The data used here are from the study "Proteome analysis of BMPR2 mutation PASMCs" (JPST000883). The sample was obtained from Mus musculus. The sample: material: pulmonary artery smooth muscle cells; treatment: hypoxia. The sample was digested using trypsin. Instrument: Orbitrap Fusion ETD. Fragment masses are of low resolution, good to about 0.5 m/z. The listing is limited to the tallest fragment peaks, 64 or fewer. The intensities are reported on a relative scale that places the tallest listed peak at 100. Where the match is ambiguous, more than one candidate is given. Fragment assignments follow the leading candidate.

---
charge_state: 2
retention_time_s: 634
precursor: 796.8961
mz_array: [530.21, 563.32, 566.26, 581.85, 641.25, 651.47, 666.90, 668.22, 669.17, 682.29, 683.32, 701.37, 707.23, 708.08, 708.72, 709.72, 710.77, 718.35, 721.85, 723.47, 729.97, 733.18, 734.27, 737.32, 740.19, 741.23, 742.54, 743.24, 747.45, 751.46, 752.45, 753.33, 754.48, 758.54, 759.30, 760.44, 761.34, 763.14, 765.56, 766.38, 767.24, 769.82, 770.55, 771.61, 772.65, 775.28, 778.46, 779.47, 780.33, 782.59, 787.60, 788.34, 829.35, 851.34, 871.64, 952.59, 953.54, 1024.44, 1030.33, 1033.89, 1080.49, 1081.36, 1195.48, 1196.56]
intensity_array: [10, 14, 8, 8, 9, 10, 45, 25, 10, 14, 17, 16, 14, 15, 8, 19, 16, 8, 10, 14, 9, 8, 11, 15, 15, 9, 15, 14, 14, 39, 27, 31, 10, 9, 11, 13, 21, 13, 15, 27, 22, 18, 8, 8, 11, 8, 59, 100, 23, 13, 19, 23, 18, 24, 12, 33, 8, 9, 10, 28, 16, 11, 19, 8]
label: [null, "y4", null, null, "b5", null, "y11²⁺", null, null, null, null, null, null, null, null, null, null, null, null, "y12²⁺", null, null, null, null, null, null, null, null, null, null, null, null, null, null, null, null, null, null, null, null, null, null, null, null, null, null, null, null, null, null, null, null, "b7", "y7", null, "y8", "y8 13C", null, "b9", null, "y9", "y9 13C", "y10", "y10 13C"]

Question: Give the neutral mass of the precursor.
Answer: That works out to 1591.778 Da: (m/z − 1.00728) × 2.

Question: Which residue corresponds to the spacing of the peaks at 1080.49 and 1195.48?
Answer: With a residue mass of 115.03, aspartate (D) matches the gap of 114.99.

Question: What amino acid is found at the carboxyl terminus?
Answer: Arginine [R].

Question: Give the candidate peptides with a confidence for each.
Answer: FIHDQTSSNPKYR, probability 99%